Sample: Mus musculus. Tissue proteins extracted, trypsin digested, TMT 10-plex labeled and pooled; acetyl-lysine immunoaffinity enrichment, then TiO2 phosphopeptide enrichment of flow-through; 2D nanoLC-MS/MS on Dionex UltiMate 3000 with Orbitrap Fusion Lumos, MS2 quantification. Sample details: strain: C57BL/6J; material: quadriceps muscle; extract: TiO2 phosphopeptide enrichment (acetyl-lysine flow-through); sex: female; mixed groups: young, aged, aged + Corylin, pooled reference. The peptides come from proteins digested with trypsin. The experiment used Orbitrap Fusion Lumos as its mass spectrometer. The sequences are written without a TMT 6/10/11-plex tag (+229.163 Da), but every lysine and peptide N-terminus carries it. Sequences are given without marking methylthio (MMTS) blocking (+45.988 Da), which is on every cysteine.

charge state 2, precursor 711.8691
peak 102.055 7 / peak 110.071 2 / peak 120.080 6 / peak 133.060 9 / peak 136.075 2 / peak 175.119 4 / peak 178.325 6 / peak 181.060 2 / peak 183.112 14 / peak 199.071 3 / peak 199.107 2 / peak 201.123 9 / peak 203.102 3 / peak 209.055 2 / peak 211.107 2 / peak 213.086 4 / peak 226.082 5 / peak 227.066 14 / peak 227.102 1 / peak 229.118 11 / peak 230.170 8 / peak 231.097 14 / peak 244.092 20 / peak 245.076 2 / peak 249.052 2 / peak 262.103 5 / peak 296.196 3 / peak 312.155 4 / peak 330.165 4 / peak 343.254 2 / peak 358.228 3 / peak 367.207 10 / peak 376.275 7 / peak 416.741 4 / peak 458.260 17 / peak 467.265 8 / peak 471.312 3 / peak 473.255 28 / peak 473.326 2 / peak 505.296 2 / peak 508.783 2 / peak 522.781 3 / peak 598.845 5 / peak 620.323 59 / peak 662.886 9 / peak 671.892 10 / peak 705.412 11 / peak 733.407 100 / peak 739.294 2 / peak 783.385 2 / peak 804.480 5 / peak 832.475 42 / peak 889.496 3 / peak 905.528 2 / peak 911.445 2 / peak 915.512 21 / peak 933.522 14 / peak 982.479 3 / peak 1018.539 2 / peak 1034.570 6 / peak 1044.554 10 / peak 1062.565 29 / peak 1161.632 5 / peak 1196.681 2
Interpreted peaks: 133.060 [y1 +N]; 262.103 [y2 +E]; 358.228 [b2 +GA]; 473.255 [b3 +D]; 620.323 [b4 +F]; 733.407 [b5 +L]; 832.475 [b6 +V]; 933.522 [b7 +T]; 1062.565 [b8 +E]; 1161.632 [b9 +V]; 244.092 [y2-H2O]; 245.076 [y2-NH3]; 915.512 [b7-H2O]; 1044.554 [b8-H2O]; 705.412 [a5]; 804.480 [a6]; 905.528 [a7]; 1034.570 [a8]; 183.112 [internal-VT-H2O]; 201.123 [internal-VT]; 203.102 [internal-TE-CO]; 211.107 [internal-EV-H2O]; 213.086 [internal-TE-H2O]; 229.118 [internal-EV]; 231.097 [internal-TE]; 312.155 [internal-VTE-H2O]; 330.165 [internal-VTE]; 102.055 [imm(E)]; 120.080 [imm(F)]; 230.170 [whole tag]
Best match: GADFLVTEVEN (confidence 0.99)
Molecular formula: C60[13C]4H100N13[15N]O22; Monoisotopic mass: 1421.7241 Da; Explained intensity: 76%; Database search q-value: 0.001; Protein: Pyruvate kinase PKM (Pkm, P52480); Location: 189-199; Taxon: Mus musculus; Observed mass: 1421.724 Da; Order taken from the database: G1-A2